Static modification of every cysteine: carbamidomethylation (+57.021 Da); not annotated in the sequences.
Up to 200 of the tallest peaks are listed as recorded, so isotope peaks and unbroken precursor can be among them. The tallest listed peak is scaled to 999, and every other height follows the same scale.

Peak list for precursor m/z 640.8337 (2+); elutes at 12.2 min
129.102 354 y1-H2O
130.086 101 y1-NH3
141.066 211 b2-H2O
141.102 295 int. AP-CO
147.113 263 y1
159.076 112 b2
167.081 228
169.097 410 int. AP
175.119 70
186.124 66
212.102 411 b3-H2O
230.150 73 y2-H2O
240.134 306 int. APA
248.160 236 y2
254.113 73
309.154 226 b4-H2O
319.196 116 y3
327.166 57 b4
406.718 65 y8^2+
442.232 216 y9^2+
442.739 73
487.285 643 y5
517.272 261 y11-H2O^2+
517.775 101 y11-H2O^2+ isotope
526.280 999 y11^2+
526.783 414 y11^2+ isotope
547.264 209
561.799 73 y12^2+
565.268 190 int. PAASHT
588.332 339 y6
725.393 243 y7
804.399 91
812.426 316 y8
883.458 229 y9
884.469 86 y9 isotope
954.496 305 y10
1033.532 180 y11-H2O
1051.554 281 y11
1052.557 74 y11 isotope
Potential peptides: {"ASAPAASHTPAATK": 0.99}
Elemental formula: C54H89N17O19
Precursor error: +0.6 ppm
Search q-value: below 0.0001
From protein: Coronin (DPMN_178952, A0A9D4EDQ1)
Organism: Dreissena polymorpha
Observed mass: 1279.653 Da
Order not shown by the fragments: A1-S2, P10-A11

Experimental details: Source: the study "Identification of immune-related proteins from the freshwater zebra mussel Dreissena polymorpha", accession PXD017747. The specimen is from Dreissena polymorpha. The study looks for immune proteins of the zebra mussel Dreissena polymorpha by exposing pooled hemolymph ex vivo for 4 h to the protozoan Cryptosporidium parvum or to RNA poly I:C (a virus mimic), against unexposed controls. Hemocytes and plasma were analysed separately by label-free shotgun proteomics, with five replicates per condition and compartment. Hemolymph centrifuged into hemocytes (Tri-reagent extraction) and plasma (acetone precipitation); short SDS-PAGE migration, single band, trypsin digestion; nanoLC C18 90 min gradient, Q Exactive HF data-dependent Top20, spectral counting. Proteins were subjected to digestion with trypsin. The spectra were recorded on Q Exactive HF.